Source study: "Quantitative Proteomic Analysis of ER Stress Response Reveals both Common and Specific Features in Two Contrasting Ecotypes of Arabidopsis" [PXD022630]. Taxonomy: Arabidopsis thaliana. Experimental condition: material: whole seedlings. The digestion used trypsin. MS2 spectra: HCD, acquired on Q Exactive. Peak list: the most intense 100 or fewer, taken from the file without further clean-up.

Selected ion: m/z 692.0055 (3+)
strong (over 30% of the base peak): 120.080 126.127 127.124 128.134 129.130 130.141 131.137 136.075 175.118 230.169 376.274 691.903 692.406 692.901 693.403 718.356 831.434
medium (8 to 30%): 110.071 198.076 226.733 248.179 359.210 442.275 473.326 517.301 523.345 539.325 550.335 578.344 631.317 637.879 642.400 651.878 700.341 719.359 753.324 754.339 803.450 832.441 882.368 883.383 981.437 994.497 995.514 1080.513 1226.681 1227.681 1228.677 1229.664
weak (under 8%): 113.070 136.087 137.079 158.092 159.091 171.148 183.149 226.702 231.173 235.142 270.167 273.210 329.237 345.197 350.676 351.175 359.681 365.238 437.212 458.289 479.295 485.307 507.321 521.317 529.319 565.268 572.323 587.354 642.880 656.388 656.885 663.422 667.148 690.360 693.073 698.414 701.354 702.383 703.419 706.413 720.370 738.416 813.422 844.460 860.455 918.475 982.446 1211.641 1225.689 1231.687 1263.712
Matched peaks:
- 175.118: y1
- 437.212: y3
- 565.268: y4
- 753.324: y6
- 882.368: y7
- 981.437: y8
- 1080.513: y9
- 631.317: b4
- 718.356: b5
- 831.434: b6
- 994.497: b7
- 158.092: y1-NH3
- 700.341: b5-H2O
- 813.422: b6-H2O
- 690.360: a5
- 803.450: a6
- 120.080: Imm-F
- 136.075: Imm-Y
- 230.169: whole tag
- 126.127: tag reporter
- 127.124: tag reporter
- 128.134: tag reporter
- 129.130: tag reporter
- 130.141: tag reporter
- 131.137: tag reporter
- 137.079: Imm-Y iso1
- 231.173: whole tag iso1
- 701.354: b5-H2O iso1
- 719.359: b5 iso1
- 720.370: b5 iso2
- 754.339: y6 iso1
- 832.441: b6 iso1
- 883.383: y7 iso1
- 982.446: y8 iso1
- 995.514: b7 iso1
Possible identities:
1. (+229.16)-SAENSLYVVEGMQFDR (99%)
Formula: C87[13C]4H141N22[15N]O30S; Calculated monoisotopic mass: 2073.0040 Da; Precursor neutral mass: 2072.995 Da; Residues the ladder does not order: S1-N4, G11-M12, F14-D15